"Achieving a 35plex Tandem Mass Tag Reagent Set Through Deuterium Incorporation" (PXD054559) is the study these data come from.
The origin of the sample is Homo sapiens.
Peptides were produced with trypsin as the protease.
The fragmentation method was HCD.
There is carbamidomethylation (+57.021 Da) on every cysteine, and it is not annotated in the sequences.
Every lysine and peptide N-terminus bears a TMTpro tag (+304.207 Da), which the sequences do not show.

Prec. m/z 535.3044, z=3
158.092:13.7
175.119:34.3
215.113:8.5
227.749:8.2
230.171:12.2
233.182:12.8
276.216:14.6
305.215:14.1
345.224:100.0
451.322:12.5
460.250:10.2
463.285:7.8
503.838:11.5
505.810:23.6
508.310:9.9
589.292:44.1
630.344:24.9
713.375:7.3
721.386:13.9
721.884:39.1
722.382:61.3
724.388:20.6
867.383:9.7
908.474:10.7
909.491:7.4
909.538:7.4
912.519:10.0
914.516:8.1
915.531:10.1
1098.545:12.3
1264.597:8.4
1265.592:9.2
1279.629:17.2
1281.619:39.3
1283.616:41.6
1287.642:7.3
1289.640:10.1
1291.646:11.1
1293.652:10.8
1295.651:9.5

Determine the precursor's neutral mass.
1602.891 Da [(m/z − 1.00728) × 3].

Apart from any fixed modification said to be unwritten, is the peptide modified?
No.

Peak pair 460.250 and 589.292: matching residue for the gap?
The interval measures 129.042 and matches glutamate (E), residue mass 129.043.

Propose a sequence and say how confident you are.
KYDEDLGR
Confidence: very high

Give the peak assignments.
y1-NH3 at 158.09, y1 at 175.12, y2-NH3 at 215.11, cleaved tag at 305.22, y3 at 345.22, y4 at 460.25, b3(2+) at 508.31, y5 at 589.29, b5(2+) at 630.34, y7 at 867.38

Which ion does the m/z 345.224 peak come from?
Peak m/z 345.224 -> y3: the last 3 residues (LGR), charge 1+.

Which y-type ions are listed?
y1, y3, y4, y5 and y7.

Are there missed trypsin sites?
The sequence shows 1: after K1.

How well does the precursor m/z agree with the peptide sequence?
Theoretical m/z 535.3027; mass error +3.2 ppm.